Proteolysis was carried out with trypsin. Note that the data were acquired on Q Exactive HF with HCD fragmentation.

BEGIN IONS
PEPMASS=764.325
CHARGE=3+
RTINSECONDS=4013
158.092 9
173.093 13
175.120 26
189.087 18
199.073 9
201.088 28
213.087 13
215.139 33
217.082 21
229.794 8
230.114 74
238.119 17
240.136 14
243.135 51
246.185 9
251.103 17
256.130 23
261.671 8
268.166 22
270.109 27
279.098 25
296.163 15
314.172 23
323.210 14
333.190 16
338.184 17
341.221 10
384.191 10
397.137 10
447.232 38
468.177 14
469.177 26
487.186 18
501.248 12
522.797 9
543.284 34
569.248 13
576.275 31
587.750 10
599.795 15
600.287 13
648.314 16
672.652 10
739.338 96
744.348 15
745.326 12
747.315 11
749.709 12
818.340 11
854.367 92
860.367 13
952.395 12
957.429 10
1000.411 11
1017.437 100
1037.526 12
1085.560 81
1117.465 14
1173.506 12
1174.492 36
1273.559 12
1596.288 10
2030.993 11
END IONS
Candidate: LEEKEDN[Deamidated]EEGVYDYENTGR isolated at M+1
ID confidence: 0.55
Observed mass: 2289.953 Da (M+1 peak)
Fragment annotation: 158.092 y1-NH3, 175.120 y1, 215.139 a2, 243.135 b2, 251.103 YD-CO internal, 279.098 YD internal, 333.190 y3, 447.232 y4, 576.275 y5, 587.750 b10(2+), 739.338 y6, 744.348 b6, 854.367 y7, 1000.411 y8-NH3, 1017.437 y8, 1117.465 b9, 1173.506 y10, 1174.492 b10, 1273.559 b11